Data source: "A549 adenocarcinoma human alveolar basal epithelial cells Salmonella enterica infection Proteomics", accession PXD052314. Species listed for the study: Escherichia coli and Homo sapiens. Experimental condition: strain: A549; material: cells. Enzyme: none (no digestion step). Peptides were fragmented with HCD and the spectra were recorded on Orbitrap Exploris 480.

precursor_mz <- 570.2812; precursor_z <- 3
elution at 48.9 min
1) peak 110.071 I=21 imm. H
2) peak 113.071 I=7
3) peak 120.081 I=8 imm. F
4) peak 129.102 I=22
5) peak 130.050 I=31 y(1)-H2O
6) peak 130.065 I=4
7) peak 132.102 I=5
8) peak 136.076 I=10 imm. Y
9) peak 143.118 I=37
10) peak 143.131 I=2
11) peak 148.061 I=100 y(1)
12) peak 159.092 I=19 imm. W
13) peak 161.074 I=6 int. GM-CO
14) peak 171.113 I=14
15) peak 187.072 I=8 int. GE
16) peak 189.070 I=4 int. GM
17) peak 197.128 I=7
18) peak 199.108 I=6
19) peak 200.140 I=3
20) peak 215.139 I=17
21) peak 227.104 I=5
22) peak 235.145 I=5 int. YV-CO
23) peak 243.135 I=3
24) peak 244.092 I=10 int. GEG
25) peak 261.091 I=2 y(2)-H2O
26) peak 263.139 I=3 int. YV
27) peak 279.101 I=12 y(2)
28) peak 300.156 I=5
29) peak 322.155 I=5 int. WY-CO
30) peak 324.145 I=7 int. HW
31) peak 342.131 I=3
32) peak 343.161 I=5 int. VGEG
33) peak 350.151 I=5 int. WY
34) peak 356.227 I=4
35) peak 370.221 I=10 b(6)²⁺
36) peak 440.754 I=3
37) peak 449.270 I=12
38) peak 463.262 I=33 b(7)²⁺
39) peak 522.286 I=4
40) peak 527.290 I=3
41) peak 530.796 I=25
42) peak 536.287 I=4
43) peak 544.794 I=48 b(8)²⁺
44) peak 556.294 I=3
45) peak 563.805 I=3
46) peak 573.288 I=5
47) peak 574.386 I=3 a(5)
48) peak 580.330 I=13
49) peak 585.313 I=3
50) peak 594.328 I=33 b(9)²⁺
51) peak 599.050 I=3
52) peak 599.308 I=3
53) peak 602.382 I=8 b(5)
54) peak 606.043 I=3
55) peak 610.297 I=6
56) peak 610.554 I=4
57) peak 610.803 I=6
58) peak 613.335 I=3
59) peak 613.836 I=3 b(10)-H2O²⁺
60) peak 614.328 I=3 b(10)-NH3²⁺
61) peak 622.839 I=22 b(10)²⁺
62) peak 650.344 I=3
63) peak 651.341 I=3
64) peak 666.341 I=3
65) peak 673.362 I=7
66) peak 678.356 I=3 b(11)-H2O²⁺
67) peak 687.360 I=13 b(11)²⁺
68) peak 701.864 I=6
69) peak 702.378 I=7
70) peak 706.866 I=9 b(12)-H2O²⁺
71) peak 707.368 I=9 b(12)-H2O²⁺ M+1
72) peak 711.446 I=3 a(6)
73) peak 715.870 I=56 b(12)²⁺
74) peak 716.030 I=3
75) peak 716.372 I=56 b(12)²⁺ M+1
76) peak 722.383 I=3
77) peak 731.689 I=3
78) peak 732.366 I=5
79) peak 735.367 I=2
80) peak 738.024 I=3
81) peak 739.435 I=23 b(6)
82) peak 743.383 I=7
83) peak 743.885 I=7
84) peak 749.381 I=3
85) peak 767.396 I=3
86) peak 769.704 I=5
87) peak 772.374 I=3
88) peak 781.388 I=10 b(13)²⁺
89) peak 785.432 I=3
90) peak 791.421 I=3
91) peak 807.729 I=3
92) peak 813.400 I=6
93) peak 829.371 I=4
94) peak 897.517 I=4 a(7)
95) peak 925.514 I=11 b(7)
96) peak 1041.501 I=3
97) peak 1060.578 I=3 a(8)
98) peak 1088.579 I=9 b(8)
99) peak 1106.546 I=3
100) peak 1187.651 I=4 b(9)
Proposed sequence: KRAFVHWYVGEGME
How sure: firm
Alternatives: none
Theoretical neutral mass: 1707.8191 Da | Precursor error: +1.5 ppm | Order not shown by the fragments: K1-V5